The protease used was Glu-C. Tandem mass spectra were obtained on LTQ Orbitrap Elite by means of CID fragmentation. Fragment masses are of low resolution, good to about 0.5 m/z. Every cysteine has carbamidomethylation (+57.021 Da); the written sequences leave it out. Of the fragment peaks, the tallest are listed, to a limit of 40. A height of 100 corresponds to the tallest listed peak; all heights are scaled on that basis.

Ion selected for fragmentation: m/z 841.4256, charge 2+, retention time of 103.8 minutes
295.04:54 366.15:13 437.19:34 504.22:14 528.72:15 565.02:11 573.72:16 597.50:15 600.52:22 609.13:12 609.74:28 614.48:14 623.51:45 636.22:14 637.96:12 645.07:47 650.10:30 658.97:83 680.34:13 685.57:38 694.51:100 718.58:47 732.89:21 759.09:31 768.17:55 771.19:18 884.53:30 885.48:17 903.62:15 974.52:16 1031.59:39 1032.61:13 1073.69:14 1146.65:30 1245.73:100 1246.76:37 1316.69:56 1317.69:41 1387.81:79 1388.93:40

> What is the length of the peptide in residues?
It contains 16 residues.

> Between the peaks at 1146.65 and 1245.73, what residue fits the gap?
A difference of 99.08 is observed; it matches valine (V), residue mass 99.07.

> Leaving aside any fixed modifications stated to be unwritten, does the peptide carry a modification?
Negative.

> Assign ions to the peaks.
295.04 y2; 366.15 y3; 437.19 y4; 614.48 b12-H2O^2; 623.51 b12^2; 658.97 b13^2; 694.51 b14^2; 768.17 b15^2; 884.53 b9; 885.48 b9 iso1; 1031.59 b10; 1032.61 b10 iso1; 1146.65 b11; 1245.73 b12; 1246.76 b12 iso1; 1316.69 b13; 1317.69 b13 iso1; 1387.81 b14; 1388.93 b14 iso1

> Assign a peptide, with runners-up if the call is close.
ATAAVNDKIFDVAAFE - 99%

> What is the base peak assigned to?
The signal at m/z 694.51 corresponds to b14^2, namely the first 14 residues (ATAAVNDKIFDVAA), charge 2+.

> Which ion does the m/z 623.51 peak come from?
That peak, m/z 623.51, is b12^2: the first 12 residues (ATAAVNDKIFDV), charge 2+.